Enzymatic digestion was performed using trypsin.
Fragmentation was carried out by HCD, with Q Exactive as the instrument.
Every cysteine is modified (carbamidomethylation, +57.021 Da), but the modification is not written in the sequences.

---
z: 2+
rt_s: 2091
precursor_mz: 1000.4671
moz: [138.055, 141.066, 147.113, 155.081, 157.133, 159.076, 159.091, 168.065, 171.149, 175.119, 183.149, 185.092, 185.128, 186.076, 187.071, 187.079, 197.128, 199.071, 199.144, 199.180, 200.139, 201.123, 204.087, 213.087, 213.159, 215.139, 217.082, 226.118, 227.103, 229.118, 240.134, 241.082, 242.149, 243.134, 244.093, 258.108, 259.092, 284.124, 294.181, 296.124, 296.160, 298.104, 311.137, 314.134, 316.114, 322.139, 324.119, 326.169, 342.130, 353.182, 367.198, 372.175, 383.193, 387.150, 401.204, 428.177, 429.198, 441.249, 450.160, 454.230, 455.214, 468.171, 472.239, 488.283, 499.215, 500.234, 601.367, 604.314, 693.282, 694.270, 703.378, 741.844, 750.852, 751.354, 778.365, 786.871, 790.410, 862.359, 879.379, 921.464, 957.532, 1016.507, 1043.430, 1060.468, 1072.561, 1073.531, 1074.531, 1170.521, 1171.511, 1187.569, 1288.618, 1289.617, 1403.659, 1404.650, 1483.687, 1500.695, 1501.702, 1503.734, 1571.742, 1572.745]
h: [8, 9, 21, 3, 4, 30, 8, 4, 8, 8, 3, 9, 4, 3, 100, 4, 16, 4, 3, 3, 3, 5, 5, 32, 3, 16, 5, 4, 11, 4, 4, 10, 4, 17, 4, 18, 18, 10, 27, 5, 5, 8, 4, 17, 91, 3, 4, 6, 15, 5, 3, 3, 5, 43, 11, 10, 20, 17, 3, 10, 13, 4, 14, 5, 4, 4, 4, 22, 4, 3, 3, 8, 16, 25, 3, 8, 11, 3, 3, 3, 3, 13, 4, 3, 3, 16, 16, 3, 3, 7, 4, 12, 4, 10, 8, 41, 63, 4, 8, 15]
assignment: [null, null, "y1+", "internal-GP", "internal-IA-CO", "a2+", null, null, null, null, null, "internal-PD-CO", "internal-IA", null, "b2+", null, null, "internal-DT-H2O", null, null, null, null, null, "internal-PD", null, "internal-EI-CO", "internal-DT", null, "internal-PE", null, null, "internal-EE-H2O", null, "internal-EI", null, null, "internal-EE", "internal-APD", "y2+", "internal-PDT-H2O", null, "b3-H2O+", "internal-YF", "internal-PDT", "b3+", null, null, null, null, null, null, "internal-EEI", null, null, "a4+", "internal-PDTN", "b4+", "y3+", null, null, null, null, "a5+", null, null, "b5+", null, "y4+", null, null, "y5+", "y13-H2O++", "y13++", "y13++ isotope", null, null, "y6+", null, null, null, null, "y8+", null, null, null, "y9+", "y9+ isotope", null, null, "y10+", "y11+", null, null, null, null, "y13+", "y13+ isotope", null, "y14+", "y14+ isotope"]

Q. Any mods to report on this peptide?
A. No, none.

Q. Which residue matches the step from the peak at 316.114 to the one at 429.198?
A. Delta = 113.084; match: leucine or isoleucine (L/I) (residue mass 113.084).

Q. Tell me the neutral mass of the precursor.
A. Computed: 1998.920 Da. Method: (m/z − 1.00728) × 2.

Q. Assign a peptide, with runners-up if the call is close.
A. GEEIAPDTNGPESVYFFK (prob. 0.99)

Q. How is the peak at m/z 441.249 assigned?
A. The peak at m/z 441.249 comes from y3+, that is, the last 3 residues (FFK), charge 1+.

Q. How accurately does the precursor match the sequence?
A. The m/z calculates to 1000.4678, so the error is -0.7 ppm.